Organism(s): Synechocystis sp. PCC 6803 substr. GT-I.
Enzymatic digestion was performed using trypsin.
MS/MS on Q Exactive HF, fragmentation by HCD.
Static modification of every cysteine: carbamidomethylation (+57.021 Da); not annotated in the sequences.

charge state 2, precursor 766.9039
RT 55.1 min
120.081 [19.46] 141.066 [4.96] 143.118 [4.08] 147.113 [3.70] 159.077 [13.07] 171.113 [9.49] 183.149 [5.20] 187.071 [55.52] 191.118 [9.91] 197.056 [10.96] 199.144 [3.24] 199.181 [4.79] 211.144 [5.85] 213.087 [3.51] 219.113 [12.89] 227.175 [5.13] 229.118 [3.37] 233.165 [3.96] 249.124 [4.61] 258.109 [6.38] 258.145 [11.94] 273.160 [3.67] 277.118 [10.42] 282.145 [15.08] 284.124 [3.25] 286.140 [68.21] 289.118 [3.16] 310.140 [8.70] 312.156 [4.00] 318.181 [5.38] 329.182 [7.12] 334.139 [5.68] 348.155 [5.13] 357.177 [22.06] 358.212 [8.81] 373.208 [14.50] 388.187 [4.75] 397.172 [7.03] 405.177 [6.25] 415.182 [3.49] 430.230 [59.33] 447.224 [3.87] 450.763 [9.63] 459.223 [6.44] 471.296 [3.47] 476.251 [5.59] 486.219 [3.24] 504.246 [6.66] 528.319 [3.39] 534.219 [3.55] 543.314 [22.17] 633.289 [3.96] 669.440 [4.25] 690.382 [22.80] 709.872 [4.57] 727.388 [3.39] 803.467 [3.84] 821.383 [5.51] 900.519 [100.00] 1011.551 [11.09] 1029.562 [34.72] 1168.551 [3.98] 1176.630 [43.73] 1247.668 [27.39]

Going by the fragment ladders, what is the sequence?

The precursor ion at m/z 766.9039 carries charge 2+, so its neutral mass is 1531.793 Da.

y fragments, read from the C-terminus, starting with one water and one proton (19.018):
y1 147.113: +128.095 = K
y3 373.208: +226.095 = possibly E + P
y4 430.230: +57.022 = G
y5 543.314: +113.084 = L/I
y6 690.382: +147.068 = F
y7 803.467: +113.085 = L/I
y8 900.519: +97.052 = P
y9 1029.562: +129.043 = E
y10 1176.630: +147.068 = F
y11 1247.668: +71.038 = A
Final y -> MH+: 285.13 = possibly E + R, or V + W

b ions in order from the N-terminus, measured from a proton (1.007):
b(n) 187.071: +186.064 = possibly W, or A + D, or E + G
b(n) 286.140: +99.069 = V
b(n) 357.177: +71.037 = A
b(n) 504.246: +147.069 = F
b(n) 633.289: +129.043 = E

So far the sequence reads [gap 186.064]VAFEPLFLG[gap 226.095]K, with masses in place of the unread parts. L is written for L/I.

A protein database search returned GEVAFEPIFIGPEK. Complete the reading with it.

GE weighs 186.064, for the gap of 186.064.
PE weighs 226.095, for the gap of 226.095.
Its calculated mass is 1531.792 Da, and the precursor gives 1531.793.

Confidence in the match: 99%
Fragment assignments:
900.519,y8
286.140,b3
430.230,y4
187.071,b2
1176.630,y10
1029.562,y9
1247.668,y11
690.382,y6
543.314,y5
357.177,b4
120.081,imm(F)
373.208,y3
159.077,a2
219.113,int(AF)
258.145,a3
1011.551,y9-H2O
277.118,int(FE)
191.118,int(AF-CO)
450.763,y8++
171.113,int(VA)
358.212,int(PIF)
329.182,a4
504.246,b5
211.144,int(PI)
476.251,a5
318.181,int(VAF)
183.149,int(PI-CO)
348.155,int(AFE)
249.124,int(FE-CO)
143.118,int(VA-CO)
633.289,b6
447.224,int(EVAF)
803.467,y7
147.113,y1
471.296,int(PIFI)
528.319,int(PIFIG)
229.118,int(EV)
284.124,int(GPE)